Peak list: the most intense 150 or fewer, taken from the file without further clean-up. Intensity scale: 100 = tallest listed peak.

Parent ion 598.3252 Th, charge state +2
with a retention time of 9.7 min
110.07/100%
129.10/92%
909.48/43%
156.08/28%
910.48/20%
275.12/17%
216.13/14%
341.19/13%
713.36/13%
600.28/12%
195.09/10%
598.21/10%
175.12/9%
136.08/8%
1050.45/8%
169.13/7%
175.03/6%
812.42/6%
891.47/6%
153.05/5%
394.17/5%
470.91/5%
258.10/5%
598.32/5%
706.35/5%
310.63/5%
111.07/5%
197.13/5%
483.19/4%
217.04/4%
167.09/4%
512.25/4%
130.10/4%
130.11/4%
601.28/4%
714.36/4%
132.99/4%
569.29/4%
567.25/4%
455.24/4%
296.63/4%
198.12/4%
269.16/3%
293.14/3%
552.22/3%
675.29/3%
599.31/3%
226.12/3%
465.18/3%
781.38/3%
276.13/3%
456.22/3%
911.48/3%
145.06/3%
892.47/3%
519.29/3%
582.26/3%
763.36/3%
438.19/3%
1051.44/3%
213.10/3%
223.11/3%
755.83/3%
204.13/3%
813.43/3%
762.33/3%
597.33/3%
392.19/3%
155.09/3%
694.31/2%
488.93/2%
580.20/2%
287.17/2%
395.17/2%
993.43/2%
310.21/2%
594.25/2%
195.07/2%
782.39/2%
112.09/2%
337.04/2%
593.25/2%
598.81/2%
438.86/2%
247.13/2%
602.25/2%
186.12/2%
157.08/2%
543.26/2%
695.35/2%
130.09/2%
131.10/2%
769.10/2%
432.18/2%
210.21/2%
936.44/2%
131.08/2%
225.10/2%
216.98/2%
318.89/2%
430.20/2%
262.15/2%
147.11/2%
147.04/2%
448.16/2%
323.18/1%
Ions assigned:
- 110.07: H immonium
- 129.10: y1-H2O
- 909.48: y9
- 910.48: y9 13C
- 341.19: y3
- 713.36: y7
- 600.28: y6
- 812.42: y8
- 891.47: y9-H2O
- 111.07: H immonium 13C
- 130.11: y1-H2O 13C
- 601.28: y6 13C
- 714.36: y7 13C
- 569.29: PVLGSD internal
- 455.24: y9++
- 269.16: b3-H2O
- 456.22: y4
- 911.48: y9 13C2
- 892.47: y9-H2O 13C
- 519.29: y10++
- 582.26: y6-H2O
- 204.13: y2
- 813.43: y8 13C
- 287.17: b3
- 310.21: PVL internal
- 186.12: y2-H2O
- 543.26: y5
- 695.35: y7-H2O
- 130.09: y1-NH3
- 131.08: a2
- 147.11: y1
Call: ASKPVLGSDHGK, firm, 99%
Mods: none
Chemical formula: C51H86N16O17
Monoisotopic mass: 1194.6357 Da
Intensity explained: 55%
Bond coverage: 10 of 11
Observed mass: 1194.636 Da
Residues the ladder does not order: A1-S2

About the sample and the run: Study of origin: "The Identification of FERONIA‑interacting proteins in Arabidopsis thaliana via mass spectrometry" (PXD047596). Sample origin: Arabidopsis thaliana. The digest was prepared with trypsin. MS/MS on Q Exactive HF-X, fragmentation by HCD.